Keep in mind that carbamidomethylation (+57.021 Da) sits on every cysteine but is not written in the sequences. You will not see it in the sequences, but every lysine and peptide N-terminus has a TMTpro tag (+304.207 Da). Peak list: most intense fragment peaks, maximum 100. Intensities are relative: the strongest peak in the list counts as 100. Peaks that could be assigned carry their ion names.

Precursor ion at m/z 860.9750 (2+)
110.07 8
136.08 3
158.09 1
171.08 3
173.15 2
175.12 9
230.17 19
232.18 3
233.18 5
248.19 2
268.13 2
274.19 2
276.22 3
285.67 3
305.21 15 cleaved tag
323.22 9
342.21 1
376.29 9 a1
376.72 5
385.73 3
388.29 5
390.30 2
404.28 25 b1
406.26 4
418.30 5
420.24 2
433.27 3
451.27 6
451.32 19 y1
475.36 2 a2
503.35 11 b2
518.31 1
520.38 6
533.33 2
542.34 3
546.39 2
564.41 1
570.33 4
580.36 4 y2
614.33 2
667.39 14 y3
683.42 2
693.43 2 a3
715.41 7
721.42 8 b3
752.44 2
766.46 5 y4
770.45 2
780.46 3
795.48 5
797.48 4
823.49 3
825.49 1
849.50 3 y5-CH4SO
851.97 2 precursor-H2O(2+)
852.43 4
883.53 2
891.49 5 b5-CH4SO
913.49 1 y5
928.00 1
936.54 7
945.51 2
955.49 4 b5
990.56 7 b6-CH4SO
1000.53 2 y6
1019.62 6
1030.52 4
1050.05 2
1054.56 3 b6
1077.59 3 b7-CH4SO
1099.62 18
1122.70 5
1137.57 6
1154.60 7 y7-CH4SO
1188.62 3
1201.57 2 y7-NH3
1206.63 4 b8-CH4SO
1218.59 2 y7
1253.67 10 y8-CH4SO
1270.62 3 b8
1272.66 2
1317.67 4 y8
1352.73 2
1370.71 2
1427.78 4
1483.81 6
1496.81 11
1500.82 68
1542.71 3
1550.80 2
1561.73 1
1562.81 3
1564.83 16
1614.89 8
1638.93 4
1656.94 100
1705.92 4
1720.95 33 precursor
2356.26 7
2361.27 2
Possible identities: {"VVW(+31.99)SM(+15.99)VSEK": "90%"}
PTMs: dioxidation on W3 and oxidation on M5
Elemental formula: C64[13C]14H127N13[15N]4O23S
Matched intensity: 31%
Cleavages seen: 8 of 8
From protein: Titin (TTN, A0A9F5I8Y1)

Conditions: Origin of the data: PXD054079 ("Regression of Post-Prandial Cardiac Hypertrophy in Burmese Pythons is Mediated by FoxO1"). Biological source: Python bivittatus. Protease: trypsin. Mass spectrometer: Q Exactive HF-X. Note that fragments of known charge are reported as if singly charged.